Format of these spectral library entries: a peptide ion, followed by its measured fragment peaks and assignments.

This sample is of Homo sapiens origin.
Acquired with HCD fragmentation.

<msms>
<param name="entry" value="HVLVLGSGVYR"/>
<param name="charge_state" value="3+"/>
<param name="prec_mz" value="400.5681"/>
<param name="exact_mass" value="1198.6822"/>
<mz>84.081 86.097 99.056 110.072 115.087 117.066 120.081 129.102 130.086 136.075 143.118 145.060 147.113 158.091 164.119 171.113 175.119 184.072 185.164 206.093 209.139 213.160 219.129 237.134 256.201 258.090 260.195 269.688 273.155 282.151 291.154 299.800 310.661 312.228 321.156 332.208 338.181 350.218 359.224 371.177 391.766 421.293 437.249 440.297 449.287 494.272 517.280 520.322 523.335 534.378 541.345 562.369 573.274 581.305 603.284 619.391 620.313 626.428 630.361 638.324 654.436 733.397 751.404 1179.420</mz>
<intensity>6 100 1 21 1 7 4 13 7 7 14 7 11 2 1 1 11 4 1 1 17 2 2 27 4 2 3 1 2 2 2 1 11 1 6 21 28 35 1 1 1 12 10 4 65 36 10 2 2 1 6 4 2 14 1 6 21 5 2 41 6 6 1 1</intensity>
<ann>"" "imm(L/I)" "" "imm(H)" "" "int(GS-CO)" "" "" "" "imm(Y)" "int(LG-CO)" "int(GS)" "" "y1-NH3" "" "int(LG)" "y1" "" "int(VL-CO)" "" "a2" "int(VL)" "y3++" "b2" "" "" "" "" "" "y5-H2O++" "y5++" "" "y6-H2O++" "int(VLV)" "y2-NH3" "b3-H2O" "y2" "b3" "" "" "" "a4" "y3" "" "b4" "y4" "" "" "" "a5" "" "b5" "" "y5" "" "b6" "y6-H2O" "" "" "y6" "" "y7-H2O" "y7" ""</ann>
</msms>
Conf.: 0.99

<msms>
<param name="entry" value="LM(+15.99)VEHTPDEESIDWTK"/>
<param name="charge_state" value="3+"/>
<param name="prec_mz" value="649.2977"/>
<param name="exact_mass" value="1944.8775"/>
<mz>102.055 110.071 113.058 120.080 129.102 130.050 130.065 130.086 136.075 147.112 159.091 169.133 173.128 175.118 180.101 201.123 213.086 239.113 244.099 247.107 248.159 261.125 267.108 281.651 342.128 360.193 364.173 366.175 368.154 376.152 434.238 467.224 470.216 471.168 534.736 549.265 561.175 564.781 599.255 605.296 610.274 617.327 621.960 628.298 643.292 661.295 662.346 663.344 720.319 720.823 727.340 749.376 756.824 834.378 834.874 843.382 878.424 916.904 1007.460 1068.462 1123.483 1219.544 1220.542 1321.593</mz>
<intensity>13 19 4 17 26 6 11 17 26 28 20 11 15 4 100 6 12 14 7 6 18 27 5 5 4 5 13 5 5 4 18 12 7 4 17 32 5 6 16 5 29 4 6 12 24 6 4 12 5 13 25 43 4 13 17 45 22 23 13 5 6 19 22 5</intensity>
<ann>"imm(E)" "imm(H)" "" "" "y1-H2O" "" "" "y1-NH3" "" "y1" "imm(W)" "" "int(SI-CO)" "" "" "int(SI)" "int(PD)" "int(HT)" "" "" "y2" "b2" "int(EH)" "" "int(PDE)" "b3" "b6++" "int(VEH)" "int(EHT)" "int(M(+15.99)VE)" "y3" "int(VEHT)" "b8++" "int(PDEE)" "b9++" "y4" "" "" "b10++" "" "y10++" "" "" "" "p-H2O+++" "" "y5" "b6-CH4SO" "y12-H2O++" "y12-NH3++" "b6" "y6" "b13++" "y14-H2O++" "y14-NH3++" "y14++" "y7" "y15++" "y8" "b9" "" "y10" "b11-CH4SO" ""</ann>
</msms>
Conf.: 0.99

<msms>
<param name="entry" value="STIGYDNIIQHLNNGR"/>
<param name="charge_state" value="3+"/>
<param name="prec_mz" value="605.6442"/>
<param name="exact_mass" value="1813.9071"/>
<mz>136.076 143.082 161.092 187.144 189.087 193.097 215.139 230.077 249.123 254.150 270.145 272.160 276.169 277.118 284.161 322.186 336.118 343.161 345.179 357.250 390.202 454.275 458.262 460.226 476.258 477.282 516.291 518.224 520.285 530.261 533.312 534.303 535.244 540.817 541.316 546.218 548.270 551.330 563.245 573.312 589.823 633.356 643.342 647.341 664.413 685.402 710.371 721.435 728.863 738.342 748.868 757.378 764.407 807.382 813.919 814.423 821.394 822.488 838.427 912.521 921.471 935.562 951.510 983.566</mz>
<intensity>5 5 8 4 7 2 5 2 17 2 2 3 5 25 9 5 4 2 2 5 7 4 4 9 5 5 2 2 2 2 2 3 2 7 7 2 7 100 2 9 6 2 5 8 4 2 16 20 8 5 6 29 4 4 6 7 3 16 15 2 4 11 16 2</intensity>
<ann>"imm(Y)" "" "a2" "" "b2" "" "" "" "" "int(TIG-H2O)" "" "int(TIG)" "" "" "b3-H2O" "" "int(GYD)" "int(DNI)" "" "" "" "" "" "y4" "y8++" "" "" "" "" "" "" "" "" "" "" "" "" "" "" "y5" "y10++" "" "" "y11++" "" "" "y6" "" "y12++" "" "y13-NH3++" "y13++" "" "" "y14++" "y14++ 13C" "y7-NH3" "" "y7" "" "" "" "y8" ""</ann>
</msms>
Conf.: 0.99

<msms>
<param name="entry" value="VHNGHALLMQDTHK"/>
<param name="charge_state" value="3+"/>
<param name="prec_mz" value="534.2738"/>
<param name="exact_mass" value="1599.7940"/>
<mz>110.072 129.103 130.087 147.113 156.078 166.062 169.134 209.140 220.108 223.599 237.135 239.094 239.116 259.114 259.140 266.161 273.134 284.173 294.654 299.064 301.663 308.652 309.160 315.660 321.660 351.197 357.179 365.194 372.202 380.172 385.221 399.721 407.740 413.720 421.738 446.193 470.262 470.745 493.257 500.251 501.250 545.261 546.257 588.302 593.273 597.310 606.339 610.294 611.277 616.298 628.307 630.315 674.340 682.845 713.348 729.378 741.338 751.363 759.346 842.465 854.414 872.432 985.512 1056.559</mz>
<intensity>56 12 8 7 6 24 6 6 25 8 58 6 10 12 25 18 63 23 28 23 7 100 26 21 7 39 18 70 14 22 39 15 12 40 41 7 8 8 16 25 41 30 6 7 6 11 7 15 30 39 37 19 7 29 6 39 16 6 94 16 6 60 22 16</intensity>
<ann>"imm(H)" "y1-H2O" "y1-NH3" "y1" "" "" "" "a2" "" "" "b2" "" "int(TH)" "" "" "y2-H2O" "b5++" "y2" "" "" "" "b6++" "" "" "" "" "" "b7++" "" "" "y3" "" "" "" "b8++" "int(HNGH)" "" "" "y8++" "y4" "y13+++" "b5" "" "y10-H2O++" "" "y10++" "" "y5-H2O" "y5-NH3" "b6" "y5" "" "" "y12++" "" "b7" "y6-H2O" "" "y6" "b8" "y7-H2O" "y7" "y8" "y9"</ann>
</msms>
Conf.: 0.99

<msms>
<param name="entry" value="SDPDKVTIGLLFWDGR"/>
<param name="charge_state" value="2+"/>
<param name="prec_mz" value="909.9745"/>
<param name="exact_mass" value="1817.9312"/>
<mz>110.071 120.080 126.055 129.102 130.064 136.075 138.054 143.117 147.112 166.086 171.112 175.118 183.148 187.107 201.123 204.086 213.086 227.101 231.096 231.112 232.139 244.128 249.122 274.091 284.124 292.100 300.118 341.180 347.167 366.138 373.149 422.238 440.248 533.248 541.294 543.242 551.245 624.296 642.306 654.379 680.312 702.902 725.343 763.478 793.398 799.933 808.939 809.007 856.439 882.680 883.422 899.980 907.476 914.427 918.470 963.501 1076.589 1090.479 1173.020 1177.632 1226.328 1276.698 1489.821 1587.800</mz>
<intensity>10 39 5 37 4 19 14 21 12 5 5 5 4 4 4 12 22 4 3 5 42 4 5 5 4 3 4 41 5 3 5 6 28 6 4 4 4 13 29 10 6 11 3 3 14 4 100 4 6 4 11 4 4 4 4 47 20 8 4 74 3 38 3 5</intensity>
<ann>"" "imm(F)" "" "" "" "" "" "int(IG-CO)" "" "" "int(IG)" "y1" "" "" "int(VT)" "" "int(DP)" "" "" "" "y2" "int(DK)" "" "" "" "" "b3" "int(PDK)" "y3" "" "" "" "int(PDKV)" "y4" "int(PDKVT)" "b5" "" "b6-H2O" "b6" "int(PDKVTI)" "y5" "y12++" "b7-H2O" "" "y6" "y14-H2O++" "y14++" "" "b8" "" "" "" "" "" "" "y8" "y9" "" "" "y10" "" "y11" "" "b14"</ann>
</msms>
Conf.: 0.99

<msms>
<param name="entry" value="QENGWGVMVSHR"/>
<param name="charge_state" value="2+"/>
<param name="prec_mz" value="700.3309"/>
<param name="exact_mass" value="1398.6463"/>
<mz>101.071 110.072 120.081 129.102 130.086 136.076 147.113 159.091 175.119 199.144 212.102 213.086 218.150 230.114 240.098 241.082 251.150 258.108 260.196 263.139 274.092 276.166 312.178 324.130 325.193 329.090 351.167 354.141 355.124 363.186 399.210 412.145 414.180 438.761 442.175 459.258 498.279 553.202 555.256 570.231 598.220 629.317 634.307 634.805 640.333 643.310 652.311 655.241 677.301 682.811 690.845 691.323 691.824 728.386 756.422 762.380 785.408 887.426 971.480 972.483 1013.551 1028.510 1037.507 1142.547</mz>
<intensity>19 25 37 52 18 8 40 22 47 10 18 9 12 23 18 12 9 16 13 13 11 20 8 14 8 50 9 8 10 12 42 26 21 11 37 17 19 10 12 9 14 58 10 13 8 10 26 18 11 12 9 55 69 20 9 13 100 10 10 10 9 17 14 28</intensity>
<ann>"a1" "imm(H)" "" "" "" "" "" "imm(W)" "y1" "" "" "" "" "a2" "b2-H2O" "b2-NH3" "" "b2" "" "" "" "" "y2" "" "" "" "" "b3-H2O" "b3-NH3" "" "y3" "b4-NH3" "" "" "" "" "y4" "" "" "" "b5-NH3" "y5" "" "" "" "" "" "b6-NH3" "" "" "" "p-H2O++" "p-H2O++ 13C" "y6" "" "" "y7" "" "y8" "y8 13C" "" "y9" "" "y10"</ann>
</msms>
Conf.: 0.99